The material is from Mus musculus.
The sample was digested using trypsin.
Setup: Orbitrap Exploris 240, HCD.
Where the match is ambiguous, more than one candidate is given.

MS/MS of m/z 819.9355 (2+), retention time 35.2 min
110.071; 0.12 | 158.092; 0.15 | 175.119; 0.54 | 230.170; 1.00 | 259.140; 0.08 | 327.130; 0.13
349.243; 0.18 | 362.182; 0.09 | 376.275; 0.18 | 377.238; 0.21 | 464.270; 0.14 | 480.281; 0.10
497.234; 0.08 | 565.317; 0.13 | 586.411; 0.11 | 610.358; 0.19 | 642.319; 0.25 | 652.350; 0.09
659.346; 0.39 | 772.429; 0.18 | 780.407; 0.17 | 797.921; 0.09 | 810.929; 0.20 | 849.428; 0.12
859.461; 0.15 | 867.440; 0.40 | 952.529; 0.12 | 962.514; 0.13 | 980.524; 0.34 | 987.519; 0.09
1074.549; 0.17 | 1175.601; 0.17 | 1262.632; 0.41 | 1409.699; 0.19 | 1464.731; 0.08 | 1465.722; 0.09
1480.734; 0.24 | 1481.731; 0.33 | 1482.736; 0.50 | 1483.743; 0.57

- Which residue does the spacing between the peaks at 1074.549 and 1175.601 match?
  Difference 101.052, in line with threonine (T) (residue mass 101.048).

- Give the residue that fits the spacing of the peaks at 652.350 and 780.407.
  Here the gap is 128.057, a match for glutamine (Q) with its residue mass of 128.059.

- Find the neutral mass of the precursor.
  Applying (m/z − 1.00728) × 2 yields 1637.856 Da.

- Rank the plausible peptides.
  1. [+229.1629]-FSTSQSLPASQTR, 99%

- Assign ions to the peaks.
  m/z 230.17: whole tag
m/z 175.12: y1
m/z 1262.63: y12
m/z 867.44: b6
m/z 659.35: y6
m/z 980.52: b7
m/z 642.32: y6-17
m/z 377.24: b1
m/z 810.93: p-18^2
m/z 349.24: a1
m/z 772.43: y7
m/z 1175.60: y11
m/z 780.41: b5
m/z 1074.55: y10
m/z 158.09: y1-17
m/z 859.46: y8
m/z 464.27: b2
m/z 962.51: b7-18
m/z 565.32: b3
m/z 849.43: b6-18
m/z 952.53: a7
m/z 652.35: b4
m/z 987.52: y9
m/z 259.14: y2-17

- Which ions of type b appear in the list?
  b1, b2, b3, b4, b5, b6 and b7.